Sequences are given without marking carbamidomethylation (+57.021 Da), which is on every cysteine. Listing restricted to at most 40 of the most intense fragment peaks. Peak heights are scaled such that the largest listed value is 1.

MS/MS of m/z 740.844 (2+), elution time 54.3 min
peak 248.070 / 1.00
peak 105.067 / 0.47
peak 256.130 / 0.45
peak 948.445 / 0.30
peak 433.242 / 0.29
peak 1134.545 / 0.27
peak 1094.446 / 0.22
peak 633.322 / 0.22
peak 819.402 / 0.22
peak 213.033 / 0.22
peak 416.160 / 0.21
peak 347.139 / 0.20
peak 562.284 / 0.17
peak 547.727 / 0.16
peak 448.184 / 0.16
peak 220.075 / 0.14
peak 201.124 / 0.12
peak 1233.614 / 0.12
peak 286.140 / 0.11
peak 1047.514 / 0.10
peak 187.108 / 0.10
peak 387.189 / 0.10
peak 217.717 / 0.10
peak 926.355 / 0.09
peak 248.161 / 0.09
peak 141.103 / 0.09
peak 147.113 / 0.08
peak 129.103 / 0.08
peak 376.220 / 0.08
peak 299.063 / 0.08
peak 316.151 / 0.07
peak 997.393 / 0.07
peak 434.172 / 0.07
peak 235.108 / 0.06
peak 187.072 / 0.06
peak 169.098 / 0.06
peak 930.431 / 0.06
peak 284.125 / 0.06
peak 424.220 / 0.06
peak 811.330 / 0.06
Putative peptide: SCVSVEWAEGGATK, probability 0.99
Chemical formula: C62H97N17O23S
Calculated monoisotopic mass: 1479.6664 Da
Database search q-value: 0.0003
Protein: Kinesin-like protein KIF2C (KIF2C, Q99661)
Position in protein: 39-52
Organism: Homo sapiens
Fragment assignments:
| m/z | ion |
|---|---|
| 129.103 | y1-18 |
| 147.113 | y1 |
| 169.098 | internal VS-18 |
| 187.072 | internal EG |
| 187.108 | internal VS |
| 220.075 | a2 |
| 248.070 | b2 |
| 248.161 | y2 |
| 316.151 | internal SVE |
| 347.139 | b3 |
| 376.220 | y4 |
| 416.160 | b4-18 |
| 433.242 | y5 |
| 434.172 | b4 |
| 562.284 | y6 |
| 633.322 | y7 |
| 819.402 | y8 |
| 930.431 | y9-18 |
| 948.445 | y9 |
| 1047.514 | y10 |
| 1134.545 | y11 |
| 1233.614 | y12 |

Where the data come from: Species sampled: Homo sapiens. Conditions of this sample: strain: U2OS; material: cells; treatment: MG132 (proteasome inhibitor); dose: 10 µM; time: 4 h; medium: DMEM with 10% fetal bovine serum; extract: diGly (K-ε-GG) antibody enrichment; fraction: pool P2. Proteolysis: trypsin. Instrument = Q Exactive; fragmentation = HCD.